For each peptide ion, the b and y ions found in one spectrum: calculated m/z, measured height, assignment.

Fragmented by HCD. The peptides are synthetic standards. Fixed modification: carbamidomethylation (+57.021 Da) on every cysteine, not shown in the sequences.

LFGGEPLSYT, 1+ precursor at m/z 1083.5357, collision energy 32
261.160	8	b2
283.129	5	y2
318.181	4	b3
370.161	8	y3
375.203	5	b4
483.245	4	y4
504.245	16	b5
580.298	100	y5
601.298	15	b6
709.340	2	y6
714.382	12	b7
801.414	8	b8
823.383	2	y8
964.477	4	b9

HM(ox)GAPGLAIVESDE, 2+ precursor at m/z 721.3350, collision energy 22
148.060	35	y1
263.087	26	y2
350.119	42	y3
376.181	13	b8++
413.160	42	b4
432.723	46	b9++
479.162	39	y4
482.258	71	b10++
546.779	44	b11++
578.230	47	y5
590.295	19	b12++
680.318	24	b7
691.314	14	y6
751.356	47	b8
762.352	11	y7
864.440	100	b9
963.508	61	b10
1029.510	25	y10
1092.551	42	b11
1179.583	9	b12

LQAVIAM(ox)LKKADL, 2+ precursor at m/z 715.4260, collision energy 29
132.102	11	y1
242.150	100	b2
247.129	6	y2
313.187	84	b3
412.255	42	b4
446.261	18	y4
453.260	3	y8++
509.802	4	y9++
525.340	10	b5
556.847	4	b10++
559.336	9	y10++
574.356	18	y5
592.365	16	b11++
594.855	30	y11++
596.377	4	b6
649.879	40	b12++
658.884	48	y12++
687.440	9	y6
743.412	6	b7
834.475	15	y7
856.496	5	b8
905.512	47	y8
1018.597	50	y9
1117.665	21	y10
1188.702	43	y11

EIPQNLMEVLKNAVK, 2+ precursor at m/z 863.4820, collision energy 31
147.113	4	y1
243.134	3	b2
246.181	2	y2
317.218	1	y3
431.261	3	y4
559.356	3	y5
629.863	2	y11++
672.440	4	y6
693.892	2	y12++
742.419	100	y13++
771.509	3	y7
900.551	6	y8
1031.592	9	y9
1144.676	4	y10
1258.719	8	y11
1386.777	1	y12
1483.830	7	y13

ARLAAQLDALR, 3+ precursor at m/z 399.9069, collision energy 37
175.119	78	y1
206.637	2	b4++
228.146	19	b2
242.156	4	b5++
288.203	20	y2
341.230	23	b3
359.240	91	y3
412.267	70	b4
474.267	100	y4
483.304	75	b5
587.351	39	y5
611.362	49	b6
715.410	1	y6